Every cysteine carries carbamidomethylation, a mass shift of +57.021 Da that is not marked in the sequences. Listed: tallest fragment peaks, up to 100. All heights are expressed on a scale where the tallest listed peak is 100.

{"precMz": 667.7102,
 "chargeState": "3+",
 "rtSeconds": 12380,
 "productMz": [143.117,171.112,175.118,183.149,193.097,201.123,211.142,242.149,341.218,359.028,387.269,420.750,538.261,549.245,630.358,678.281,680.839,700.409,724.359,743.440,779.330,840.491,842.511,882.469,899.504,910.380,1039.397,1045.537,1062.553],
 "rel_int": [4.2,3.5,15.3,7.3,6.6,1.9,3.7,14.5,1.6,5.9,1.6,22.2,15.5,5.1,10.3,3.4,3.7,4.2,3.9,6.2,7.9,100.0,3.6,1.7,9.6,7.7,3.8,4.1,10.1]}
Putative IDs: {"QKLVPFGEYVPLQDVLR": "90%"}
Mods: none
Chemical formula: C94H149N23O25
Theoretical neutral mass: 2000.1095 Da
Precursor mass error: -0.4 ppm
Explained intensity: 71%
Backbone bonds with an ion: 7 of 16
From protein: Apolipoprotein N-acyltransferase (lnt, Q88DN4)
Protein's organism: Pseudomonas putida
Ion assignments:
* 840.491 = y7
* 420.750 = y7++
* 175.118 = y1
* 242.149 = internal-LQ
* 630.358 = y5
* 1062.553 = b9
* 899.504 = b8
* 183.149 = internal-PL-CO
* 743.440 = y6
* 1045.537 = b9-NH3
* 211.142 = internal-PL
* 882.469 = b8-NH3
* 387.269 = y3

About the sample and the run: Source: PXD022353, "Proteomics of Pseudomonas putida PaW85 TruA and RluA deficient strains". The biological material was derived from Pseudomonas putida KT2440. The sample: strain: PaW85 (KT2440 isogenic); material: whole cells; genotype: wild type; medium: M9 glucose + casamino acids; time: mid-log phase. Proteolysis: trypsin. The instrument in this experiment was LTQ Orbitrap XL.